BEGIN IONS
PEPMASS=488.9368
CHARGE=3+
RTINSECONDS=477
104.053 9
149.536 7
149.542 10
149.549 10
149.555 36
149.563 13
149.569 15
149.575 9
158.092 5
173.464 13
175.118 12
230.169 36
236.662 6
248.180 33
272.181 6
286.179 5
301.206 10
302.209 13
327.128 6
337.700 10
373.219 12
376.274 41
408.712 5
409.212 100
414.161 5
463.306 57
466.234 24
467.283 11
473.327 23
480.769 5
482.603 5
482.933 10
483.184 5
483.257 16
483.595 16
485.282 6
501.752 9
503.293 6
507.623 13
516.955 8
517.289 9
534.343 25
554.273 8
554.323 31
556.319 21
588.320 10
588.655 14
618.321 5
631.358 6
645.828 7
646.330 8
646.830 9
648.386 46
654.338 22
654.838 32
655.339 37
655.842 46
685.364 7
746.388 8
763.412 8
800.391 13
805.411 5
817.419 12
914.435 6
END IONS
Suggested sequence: (+229.16)-RNAMDNASK(+229.16), probability 0.99
Modifications: a TMT 6/10/11-plex tag on the N-terminus and a TMT 6/10/11-plex tag on K9
Calculated mass: 1463.7920 Da
Precursor error: -2.4 ppm
Matched intensity: 44%
Cleavages seen: 6 of 8
Order taken from the database: R1-A3
Assignments: immonium M at 104.053, cleaved tag at 230.169, b3 2+ at 286.179, y1 at 376.274, b5 2+ at 409.212, y2 at 463.306, b6 2+ at 466.234, precursor-H2O 3+ at 482.933, b7 2+ at 501.752, y3 at 534.343, b3-NH3 at 554.323, y4-NH3 at 631.358, y4 at 648.386, b4-NH3 at 685.364, y5-NH3 at 746.388, y5 at 763.412, b5-NH3 at 800.391, b5 at 817.419, b6-NH3 at 914.435

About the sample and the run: The sample was sourced from Thermochaetoides thermophila. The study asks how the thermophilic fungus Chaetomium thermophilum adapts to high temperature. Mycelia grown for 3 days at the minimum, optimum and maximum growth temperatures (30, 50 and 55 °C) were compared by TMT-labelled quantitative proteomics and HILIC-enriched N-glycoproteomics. Recorded for this sample: strain: CGMCC 3.17990; material: mycelium; medium: CCM medium; time: 3 days growth; temperature: 30, 50 and 55 °C mixed in one TMT set; fraction: 7. The protein sample was treated with trypsin for digestion. Instrument: Q Exactive Plus (fragmentation by HCD).